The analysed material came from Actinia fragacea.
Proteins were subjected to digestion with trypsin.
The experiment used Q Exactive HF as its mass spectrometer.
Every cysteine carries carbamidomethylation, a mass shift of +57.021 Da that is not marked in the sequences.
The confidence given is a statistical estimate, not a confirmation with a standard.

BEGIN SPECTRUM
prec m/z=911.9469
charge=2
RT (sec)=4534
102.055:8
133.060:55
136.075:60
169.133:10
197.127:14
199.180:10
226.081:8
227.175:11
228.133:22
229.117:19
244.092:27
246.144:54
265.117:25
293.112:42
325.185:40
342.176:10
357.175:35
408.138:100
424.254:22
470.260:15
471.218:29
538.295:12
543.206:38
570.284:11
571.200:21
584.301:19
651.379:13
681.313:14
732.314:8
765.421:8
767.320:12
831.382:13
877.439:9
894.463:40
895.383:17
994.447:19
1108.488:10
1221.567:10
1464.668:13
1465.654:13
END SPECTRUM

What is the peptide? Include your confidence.
YEDYPVQVNLNELLN (confidence 99%)

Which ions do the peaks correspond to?
133.06  y1
246.14  y2
293.11  b2
408.14  b3
571.20  b4
767.32  b6
895.38  b7
994.45  b8
1108.49  b9
1221.57  b10
1464.67  b12
228.13  y2-H2O
229.12  y2-NH3
470.26  y4-H2O
584.30  y5-H2O
265.12  a2
543.21  a4
169.13  internal PV-CO
197.13  internal PV
199.18  internal LL-CO
226.08  internal NE-H2O
227.18  internal LL
244.09  internal NE
325.19  internal PVQ
342.18  internal QVN
357.18  internal LNE
424.25  internal PVQV
471.22  internal NLNE
538.30  internal PVQVN
651.38  internal PVQVNL
102.06  E immonium
136.08  Y immonium

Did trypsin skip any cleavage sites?
No site was missed.

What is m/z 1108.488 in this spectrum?
The ion b9 accounts for m/z 1108.488: the first 9 residues (YEDYPVQVN), charge 1+.